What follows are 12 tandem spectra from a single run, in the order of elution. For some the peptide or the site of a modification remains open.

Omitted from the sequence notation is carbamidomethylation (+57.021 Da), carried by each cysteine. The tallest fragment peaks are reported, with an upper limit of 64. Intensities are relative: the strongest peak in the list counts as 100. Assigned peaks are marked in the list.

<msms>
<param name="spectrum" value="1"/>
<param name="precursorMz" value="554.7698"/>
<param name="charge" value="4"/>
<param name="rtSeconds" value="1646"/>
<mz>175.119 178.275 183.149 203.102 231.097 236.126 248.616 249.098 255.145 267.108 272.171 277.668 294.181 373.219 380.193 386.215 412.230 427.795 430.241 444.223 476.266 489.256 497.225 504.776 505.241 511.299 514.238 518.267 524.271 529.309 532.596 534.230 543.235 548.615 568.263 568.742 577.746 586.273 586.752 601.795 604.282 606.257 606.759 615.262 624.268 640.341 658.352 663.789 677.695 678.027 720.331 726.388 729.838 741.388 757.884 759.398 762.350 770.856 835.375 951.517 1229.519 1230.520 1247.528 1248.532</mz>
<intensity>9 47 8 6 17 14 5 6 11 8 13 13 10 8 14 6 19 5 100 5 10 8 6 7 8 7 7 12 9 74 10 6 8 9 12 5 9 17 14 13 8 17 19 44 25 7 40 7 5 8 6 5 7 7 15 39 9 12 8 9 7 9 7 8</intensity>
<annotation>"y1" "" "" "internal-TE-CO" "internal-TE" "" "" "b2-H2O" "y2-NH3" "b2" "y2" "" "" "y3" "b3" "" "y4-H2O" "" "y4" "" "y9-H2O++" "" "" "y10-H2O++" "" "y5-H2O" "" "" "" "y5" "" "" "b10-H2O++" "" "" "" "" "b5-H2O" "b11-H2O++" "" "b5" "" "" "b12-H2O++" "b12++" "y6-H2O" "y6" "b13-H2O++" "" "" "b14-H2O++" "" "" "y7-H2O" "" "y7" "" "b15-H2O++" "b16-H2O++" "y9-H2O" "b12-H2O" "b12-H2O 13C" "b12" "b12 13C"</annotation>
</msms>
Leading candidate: EHLH[Oxidation]APEEGSSGPLTEVGTPR, 0.70
Measured neutral mass: 2215.050 Da

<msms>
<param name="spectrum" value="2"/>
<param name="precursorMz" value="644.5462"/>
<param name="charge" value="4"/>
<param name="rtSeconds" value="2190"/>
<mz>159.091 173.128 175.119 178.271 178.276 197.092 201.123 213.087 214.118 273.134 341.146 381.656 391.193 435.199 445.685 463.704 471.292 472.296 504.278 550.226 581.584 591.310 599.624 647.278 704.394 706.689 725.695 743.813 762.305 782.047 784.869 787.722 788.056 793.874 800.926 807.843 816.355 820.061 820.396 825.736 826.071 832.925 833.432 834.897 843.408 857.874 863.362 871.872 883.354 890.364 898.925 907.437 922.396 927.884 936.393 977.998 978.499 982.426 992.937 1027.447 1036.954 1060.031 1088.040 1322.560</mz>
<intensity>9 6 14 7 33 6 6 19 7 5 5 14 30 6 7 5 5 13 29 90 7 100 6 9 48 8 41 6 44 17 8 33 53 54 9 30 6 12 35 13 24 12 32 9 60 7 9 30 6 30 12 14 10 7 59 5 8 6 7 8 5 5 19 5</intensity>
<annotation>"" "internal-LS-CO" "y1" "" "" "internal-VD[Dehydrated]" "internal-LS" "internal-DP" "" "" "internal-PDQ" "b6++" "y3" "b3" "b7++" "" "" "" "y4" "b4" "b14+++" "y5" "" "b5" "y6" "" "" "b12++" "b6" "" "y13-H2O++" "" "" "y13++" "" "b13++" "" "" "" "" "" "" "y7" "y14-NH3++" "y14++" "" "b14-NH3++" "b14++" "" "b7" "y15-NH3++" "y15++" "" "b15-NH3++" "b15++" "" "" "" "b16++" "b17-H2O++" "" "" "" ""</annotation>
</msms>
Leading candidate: DRYDPDQVD[Dehydrated]DREQQELSLSER, 0.35; or DRYDPDQVDD[Dehydrated]REQQELSLSER, 0.35; or DRYDPDQVDDRE[Dehydrated]QQELSLSER, 0.20
The fragments leave the site open.
Source protein: DNA replication licensing factor MCM2 (MCM2, P29469)
Taxon: Saccharomyces cerevisiae
Measured neutral mass: 2574.156 Da

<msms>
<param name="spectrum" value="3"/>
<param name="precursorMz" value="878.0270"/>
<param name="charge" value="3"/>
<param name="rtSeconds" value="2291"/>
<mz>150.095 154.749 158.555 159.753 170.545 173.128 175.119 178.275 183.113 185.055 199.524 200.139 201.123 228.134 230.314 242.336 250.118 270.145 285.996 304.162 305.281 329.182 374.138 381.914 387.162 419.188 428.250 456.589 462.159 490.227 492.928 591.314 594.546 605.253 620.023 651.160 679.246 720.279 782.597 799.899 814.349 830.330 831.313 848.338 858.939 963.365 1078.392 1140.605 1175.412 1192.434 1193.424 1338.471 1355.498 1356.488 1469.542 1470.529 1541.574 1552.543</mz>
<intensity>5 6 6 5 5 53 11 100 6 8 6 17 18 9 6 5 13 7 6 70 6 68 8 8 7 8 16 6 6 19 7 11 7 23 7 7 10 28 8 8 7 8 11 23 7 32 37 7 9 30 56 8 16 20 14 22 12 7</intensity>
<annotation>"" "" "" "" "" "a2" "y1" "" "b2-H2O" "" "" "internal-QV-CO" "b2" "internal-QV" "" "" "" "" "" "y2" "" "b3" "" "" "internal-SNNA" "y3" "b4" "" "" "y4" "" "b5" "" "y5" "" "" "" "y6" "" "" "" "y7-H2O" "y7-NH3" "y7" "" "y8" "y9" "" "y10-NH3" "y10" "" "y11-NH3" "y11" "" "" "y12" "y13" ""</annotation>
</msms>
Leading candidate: SIQVYNSNNAAN[Deamidated]YNDDQDDADER, 0.35; or SIQVYNSN[Deamidated]NAANYNDDQDDADER, 0.20; or SIQVYNSNN[Deamidated]AANYNDDQDDADER, 0.15; or SIQVYN[Deamidated]SNNAANYNDDQDDADER, 0.15
The fragments leave the site open.
Source protein: DNA replication licensing factor MCM3 (MCM3, P24279)
Taxon: Saccharomyces cerevisiae
Measured neutral mass: 2631.059 Da

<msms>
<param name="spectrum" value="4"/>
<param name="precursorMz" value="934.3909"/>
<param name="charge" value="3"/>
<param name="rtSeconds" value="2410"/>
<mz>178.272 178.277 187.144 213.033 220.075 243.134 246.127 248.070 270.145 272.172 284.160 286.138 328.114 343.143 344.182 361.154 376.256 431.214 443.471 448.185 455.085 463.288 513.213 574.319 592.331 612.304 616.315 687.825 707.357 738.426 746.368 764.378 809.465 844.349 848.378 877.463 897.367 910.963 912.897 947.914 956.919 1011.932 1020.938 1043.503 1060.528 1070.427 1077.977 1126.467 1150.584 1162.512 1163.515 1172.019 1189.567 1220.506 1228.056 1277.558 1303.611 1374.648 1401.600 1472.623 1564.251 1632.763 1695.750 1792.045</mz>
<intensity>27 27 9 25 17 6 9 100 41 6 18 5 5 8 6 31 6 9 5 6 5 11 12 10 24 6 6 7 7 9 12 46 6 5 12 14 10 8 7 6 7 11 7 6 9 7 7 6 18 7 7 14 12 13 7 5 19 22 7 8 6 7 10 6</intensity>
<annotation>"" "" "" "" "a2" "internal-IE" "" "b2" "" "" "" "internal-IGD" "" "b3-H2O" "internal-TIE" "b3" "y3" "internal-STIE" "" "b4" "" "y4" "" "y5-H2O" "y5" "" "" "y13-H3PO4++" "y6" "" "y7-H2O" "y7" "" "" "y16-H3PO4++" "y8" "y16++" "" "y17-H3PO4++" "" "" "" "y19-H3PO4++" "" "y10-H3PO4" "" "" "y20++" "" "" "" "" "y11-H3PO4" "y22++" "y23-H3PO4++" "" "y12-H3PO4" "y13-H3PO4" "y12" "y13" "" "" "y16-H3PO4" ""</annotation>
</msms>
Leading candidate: SCLSTIESESSM[Oxidation]ANES[Phospho]NIGDESTKK via the M+1 peak, 0.99
Source protein: Minichromosome maintenance protein 5 (MCM5, P29496)
Taxon: Saccharomyces cerevisiae
Measured neutral mass: 2800.151 Da (M+1 peak)

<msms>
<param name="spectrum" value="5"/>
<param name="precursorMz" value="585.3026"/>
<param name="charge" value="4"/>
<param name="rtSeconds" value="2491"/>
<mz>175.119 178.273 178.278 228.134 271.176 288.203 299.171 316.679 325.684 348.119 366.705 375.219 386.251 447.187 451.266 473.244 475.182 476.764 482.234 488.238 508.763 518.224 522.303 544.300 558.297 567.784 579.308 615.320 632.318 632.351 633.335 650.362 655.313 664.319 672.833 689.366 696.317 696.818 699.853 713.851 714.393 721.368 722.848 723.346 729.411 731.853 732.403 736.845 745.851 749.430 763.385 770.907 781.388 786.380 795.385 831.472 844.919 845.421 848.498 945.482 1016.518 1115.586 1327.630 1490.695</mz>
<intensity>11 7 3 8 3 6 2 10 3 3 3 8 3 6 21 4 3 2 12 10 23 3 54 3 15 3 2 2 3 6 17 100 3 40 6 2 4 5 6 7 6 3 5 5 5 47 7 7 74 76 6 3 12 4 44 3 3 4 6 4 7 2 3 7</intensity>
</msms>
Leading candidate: no confident match
Measured neutral mass: 2337.181 Da

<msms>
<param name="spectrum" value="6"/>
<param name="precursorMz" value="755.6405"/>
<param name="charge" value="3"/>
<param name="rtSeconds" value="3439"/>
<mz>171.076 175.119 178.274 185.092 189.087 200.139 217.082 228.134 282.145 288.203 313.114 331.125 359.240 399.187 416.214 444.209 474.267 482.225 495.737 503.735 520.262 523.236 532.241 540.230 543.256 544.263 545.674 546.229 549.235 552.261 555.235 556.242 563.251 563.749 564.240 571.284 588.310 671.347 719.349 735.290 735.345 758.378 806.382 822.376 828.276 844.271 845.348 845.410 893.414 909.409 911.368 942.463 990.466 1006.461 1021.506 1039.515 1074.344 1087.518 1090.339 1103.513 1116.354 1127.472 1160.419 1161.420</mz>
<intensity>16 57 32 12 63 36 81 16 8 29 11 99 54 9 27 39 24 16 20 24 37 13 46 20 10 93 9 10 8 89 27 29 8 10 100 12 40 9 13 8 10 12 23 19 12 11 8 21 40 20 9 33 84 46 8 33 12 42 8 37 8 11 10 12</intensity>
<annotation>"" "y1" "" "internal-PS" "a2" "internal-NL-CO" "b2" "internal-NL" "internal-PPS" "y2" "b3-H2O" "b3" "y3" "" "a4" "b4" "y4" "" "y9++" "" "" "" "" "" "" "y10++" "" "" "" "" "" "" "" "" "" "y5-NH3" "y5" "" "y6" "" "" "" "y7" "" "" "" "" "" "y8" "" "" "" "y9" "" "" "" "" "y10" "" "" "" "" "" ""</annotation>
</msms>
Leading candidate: SENLMDTTM[Oxidation]DPPSSMNDALR plus an aluminium ion in place of three protons (+23.958 Da), site not determined, 0.55; or SENLM[Oxidation]DTTMDPPSSMNDALR with an aluminium ion in place of three protons (+23.958 Da) (unlocalised), 0.25; or SENLMDTTMDPPSSM[Oxidation]NDALR with an aluminium ion in place of three protons (+23.958 Da) (unlocalised), 0.05
The fragments leave the site open.
Source protein: DNA replication licensing factor MCM7 (MCM7, P38132)
Taxon: Saccharomyces cerevisiae
Measured neutral mass: 2263.900 Da

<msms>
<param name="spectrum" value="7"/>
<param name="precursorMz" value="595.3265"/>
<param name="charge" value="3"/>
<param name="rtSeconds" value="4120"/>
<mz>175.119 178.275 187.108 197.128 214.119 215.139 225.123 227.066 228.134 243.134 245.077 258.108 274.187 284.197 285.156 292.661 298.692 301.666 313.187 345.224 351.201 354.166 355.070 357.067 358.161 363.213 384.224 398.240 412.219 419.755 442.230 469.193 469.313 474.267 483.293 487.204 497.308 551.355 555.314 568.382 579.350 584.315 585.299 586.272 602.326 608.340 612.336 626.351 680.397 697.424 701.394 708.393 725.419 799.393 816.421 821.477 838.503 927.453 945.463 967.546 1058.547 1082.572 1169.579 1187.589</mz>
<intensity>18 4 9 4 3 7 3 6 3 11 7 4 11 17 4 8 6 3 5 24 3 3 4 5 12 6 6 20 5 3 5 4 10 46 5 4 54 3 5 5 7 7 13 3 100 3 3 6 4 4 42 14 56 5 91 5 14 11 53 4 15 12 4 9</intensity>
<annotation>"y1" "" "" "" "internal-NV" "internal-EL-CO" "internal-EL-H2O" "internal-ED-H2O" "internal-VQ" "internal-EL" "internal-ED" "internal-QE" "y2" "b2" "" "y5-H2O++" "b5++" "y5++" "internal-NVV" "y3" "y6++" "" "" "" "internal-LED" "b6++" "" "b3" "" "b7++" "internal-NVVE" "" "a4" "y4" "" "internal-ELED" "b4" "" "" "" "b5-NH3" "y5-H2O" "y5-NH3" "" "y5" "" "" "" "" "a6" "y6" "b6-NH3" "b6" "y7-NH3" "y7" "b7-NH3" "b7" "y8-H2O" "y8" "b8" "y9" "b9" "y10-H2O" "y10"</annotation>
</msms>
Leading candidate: [Acetyl]-LKNVVELEDVQEAVR via the M+1 peak, 0.55; or LK[Acetyl]NVVELEDVQEAVR via the M+1 peak, 0.40
The fragments leave the site open.
Source protein: DNA replication licensing factor MCM4 (MCM4, P30665)
Taxon: Saccharomyces cerevisiae
Measured neutral mass: 1782.958 Da (M+1 peak)

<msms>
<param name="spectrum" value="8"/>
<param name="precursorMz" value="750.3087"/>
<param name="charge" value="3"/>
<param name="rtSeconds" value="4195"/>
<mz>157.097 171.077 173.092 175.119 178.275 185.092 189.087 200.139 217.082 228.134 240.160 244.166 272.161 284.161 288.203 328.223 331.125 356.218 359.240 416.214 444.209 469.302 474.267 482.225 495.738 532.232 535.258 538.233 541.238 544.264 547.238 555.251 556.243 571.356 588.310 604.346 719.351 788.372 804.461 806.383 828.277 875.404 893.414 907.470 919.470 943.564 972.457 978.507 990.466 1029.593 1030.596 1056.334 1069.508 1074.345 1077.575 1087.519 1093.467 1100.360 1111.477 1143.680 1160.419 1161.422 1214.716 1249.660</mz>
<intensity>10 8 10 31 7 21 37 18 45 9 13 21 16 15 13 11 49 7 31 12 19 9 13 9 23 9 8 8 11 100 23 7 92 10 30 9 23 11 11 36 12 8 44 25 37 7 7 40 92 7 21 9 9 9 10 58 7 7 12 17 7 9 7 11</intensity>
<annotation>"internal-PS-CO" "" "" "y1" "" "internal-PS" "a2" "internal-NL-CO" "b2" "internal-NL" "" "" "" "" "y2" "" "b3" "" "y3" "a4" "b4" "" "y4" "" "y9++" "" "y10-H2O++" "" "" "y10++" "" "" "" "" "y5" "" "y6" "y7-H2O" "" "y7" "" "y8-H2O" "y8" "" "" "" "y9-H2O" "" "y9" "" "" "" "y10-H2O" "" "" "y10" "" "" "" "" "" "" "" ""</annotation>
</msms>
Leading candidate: SENLMDTTMDPPSSMNDALR with an aluminium ion in place of three protons (+23.958 Da) (unlocalised), 0.90
Source protein: DNA replication licensing factor MCM7 (MCM7, P38132)
Taxon: Saccharomyces cerevisiae
Measured neutral mass: 2247.904 Da

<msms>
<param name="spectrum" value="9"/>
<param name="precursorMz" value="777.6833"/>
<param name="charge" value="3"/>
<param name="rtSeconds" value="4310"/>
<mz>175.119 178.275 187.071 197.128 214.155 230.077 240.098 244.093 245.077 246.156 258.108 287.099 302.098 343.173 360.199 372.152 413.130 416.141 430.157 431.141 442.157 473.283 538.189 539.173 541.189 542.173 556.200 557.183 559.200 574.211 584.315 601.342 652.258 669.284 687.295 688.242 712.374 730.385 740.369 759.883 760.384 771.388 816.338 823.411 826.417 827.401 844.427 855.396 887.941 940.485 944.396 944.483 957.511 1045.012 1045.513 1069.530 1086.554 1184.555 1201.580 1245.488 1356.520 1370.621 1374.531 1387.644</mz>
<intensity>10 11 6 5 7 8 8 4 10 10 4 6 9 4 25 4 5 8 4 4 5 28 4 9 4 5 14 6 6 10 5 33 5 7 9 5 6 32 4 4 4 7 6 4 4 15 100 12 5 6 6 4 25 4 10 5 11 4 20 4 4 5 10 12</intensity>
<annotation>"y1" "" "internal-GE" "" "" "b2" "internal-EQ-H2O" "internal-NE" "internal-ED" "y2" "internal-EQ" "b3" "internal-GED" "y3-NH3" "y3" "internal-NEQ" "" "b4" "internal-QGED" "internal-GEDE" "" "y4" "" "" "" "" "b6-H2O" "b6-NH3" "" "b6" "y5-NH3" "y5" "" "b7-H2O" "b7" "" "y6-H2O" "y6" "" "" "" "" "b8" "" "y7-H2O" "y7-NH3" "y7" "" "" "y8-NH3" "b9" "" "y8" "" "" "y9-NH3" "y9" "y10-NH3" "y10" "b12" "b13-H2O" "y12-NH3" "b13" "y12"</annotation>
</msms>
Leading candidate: N[Deamidated]NGESAIEQGEDEINEQLNAR, 0.60; or NN[Deamidated]GESAIEQGEDEINEQLNAR, 0.35
The fragments leave the site open.
Source protein: DNA replication licensing factor MCM2 (MCM2, P29469)
Taxon: Saccharomyces cerevisiae
Measured neutral mass: 2330.028 Da

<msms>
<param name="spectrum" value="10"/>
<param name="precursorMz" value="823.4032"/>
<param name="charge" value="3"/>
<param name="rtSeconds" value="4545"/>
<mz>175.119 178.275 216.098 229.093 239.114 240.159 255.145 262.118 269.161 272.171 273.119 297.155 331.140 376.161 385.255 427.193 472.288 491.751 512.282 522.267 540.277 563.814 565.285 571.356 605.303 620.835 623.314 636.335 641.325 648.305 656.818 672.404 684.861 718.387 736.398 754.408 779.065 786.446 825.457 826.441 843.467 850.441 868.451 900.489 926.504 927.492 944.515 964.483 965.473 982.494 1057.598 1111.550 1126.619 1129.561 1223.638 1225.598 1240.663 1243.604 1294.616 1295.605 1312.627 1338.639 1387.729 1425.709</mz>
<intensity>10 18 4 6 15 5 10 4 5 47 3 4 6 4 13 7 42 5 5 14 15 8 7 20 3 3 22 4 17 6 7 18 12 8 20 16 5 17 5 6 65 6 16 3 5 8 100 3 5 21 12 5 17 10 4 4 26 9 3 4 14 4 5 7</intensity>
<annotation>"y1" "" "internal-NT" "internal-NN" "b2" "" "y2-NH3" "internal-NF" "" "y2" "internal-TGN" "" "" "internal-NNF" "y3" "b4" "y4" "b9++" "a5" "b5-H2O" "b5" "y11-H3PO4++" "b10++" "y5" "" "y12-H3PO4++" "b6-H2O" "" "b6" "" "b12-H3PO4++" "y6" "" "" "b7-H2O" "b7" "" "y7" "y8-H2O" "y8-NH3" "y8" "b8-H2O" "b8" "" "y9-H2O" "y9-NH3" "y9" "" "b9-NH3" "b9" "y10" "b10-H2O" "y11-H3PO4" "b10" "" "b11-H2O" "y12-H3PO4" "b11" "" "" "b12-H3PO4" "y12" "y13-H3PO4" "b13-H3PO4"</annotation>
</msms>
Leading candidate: HTTSITINNFNS[Phospho]ITGNTVSLPR via the M+1 peak, 0.99
Source protein: Minichromosome maintenance protein 5 (MCM5, P29496)
Taxon: Saccharomyces cerevisiae
Measured neutral mass: 2467.188 Da (M+1 peak)

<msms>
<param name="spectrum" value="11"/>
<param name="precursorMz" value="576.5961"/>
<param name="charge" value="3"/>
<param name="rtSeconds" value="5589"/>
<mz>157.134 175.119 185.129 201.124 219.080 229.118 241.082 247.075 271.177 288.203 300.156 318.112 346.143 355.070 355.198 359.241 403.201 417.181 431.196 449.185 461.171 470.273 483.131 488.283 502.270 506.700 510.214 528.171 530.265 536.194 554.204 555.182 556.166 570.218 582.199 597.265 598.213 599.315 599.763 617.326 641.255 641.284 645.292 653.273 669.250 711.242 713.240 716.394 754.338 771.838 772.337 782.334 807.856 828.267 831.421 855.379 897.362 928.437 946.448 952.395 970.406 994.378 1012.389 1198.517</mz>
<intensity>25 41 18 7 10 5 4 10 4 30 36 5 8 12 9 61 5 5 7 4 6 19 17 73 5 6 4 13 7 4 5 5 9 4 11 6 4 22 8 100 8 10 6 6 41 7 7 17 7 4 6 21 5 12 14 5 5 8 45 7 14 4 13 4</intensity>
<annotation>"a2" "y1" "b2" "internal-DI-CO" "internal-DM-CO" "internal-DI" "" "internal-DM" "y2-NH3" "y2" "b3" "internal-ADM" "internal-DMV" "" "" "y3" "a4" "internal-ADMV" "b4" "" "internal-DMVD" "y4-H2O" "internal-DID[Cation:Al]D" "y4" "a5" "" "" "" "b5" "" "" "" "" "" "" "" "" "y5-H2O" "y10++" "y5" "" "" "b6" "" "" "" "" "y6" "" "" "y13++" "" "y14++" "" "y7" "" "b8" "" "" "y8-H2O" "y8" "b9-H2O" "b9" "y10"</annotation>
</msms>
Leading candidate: LADMVDIDDVEEALR with an aluminium ion in place of three protons (+23.958 Da); the site is not settled, 0.90
Source protein: DNA replication licensing factor MCM7 (MCM7, P38132)
Taxon: Saccharomyces cerevisiae
Measured neutral mass: 1726.766 Da

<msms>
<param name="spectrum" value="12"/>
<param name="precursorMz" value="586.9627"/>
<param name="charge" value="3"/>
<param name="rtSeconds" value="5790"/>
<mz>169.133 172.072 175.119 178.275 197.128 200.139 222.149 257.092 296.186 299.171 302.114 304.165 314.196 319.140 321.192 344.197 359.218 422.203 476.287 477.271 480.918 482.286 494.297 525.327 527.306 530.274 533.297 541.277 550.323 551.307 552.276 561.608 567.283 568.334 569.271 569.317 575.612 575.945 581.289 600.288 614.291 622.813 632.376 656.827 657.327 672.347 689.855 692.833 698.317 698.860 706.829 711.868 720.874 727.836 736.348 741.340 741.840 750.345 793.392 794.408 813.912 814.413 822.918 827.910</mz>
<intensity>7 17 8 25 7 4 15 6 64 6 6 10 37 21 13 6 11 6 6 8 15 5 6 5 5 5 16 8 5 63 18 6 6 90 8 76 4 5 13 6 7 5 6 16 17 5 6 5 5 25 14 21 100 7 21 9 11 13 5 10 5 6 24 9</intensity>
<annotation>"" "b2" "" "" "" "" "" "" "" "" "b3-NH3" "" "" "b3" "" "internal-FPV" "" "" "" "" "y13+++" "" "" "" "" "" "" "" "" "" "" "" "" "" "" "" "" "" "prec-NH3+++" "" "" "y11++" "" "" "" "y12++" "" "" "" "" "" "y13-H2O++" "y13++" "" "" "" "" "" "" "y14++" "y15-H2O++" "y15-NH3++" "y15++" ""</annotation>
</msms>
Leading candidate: NGFPVFATIIEANSIK plus a calcium ion in place of two protons (+37.947 Da), site not determined, 0.40
Measured neutral mass: 1757.866 Da

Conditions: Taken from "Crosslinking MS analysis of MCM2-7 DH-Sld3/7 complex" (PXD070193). The biological material was derived from Saccharomyces cerevisiae. BS3-crosslinked complex, glycerol gradient purified, acetone precipitated, reduced, alkylated, LysC/trypsin digested, C18 StageTip desalted, Superdex 30 SEC fractionated; nanoLC-MS/MS on Orbitrap Fusion Lumos. The peptides come from proteins digested with trypsin. Spectrometer: Orbitrap Fusion Lumos.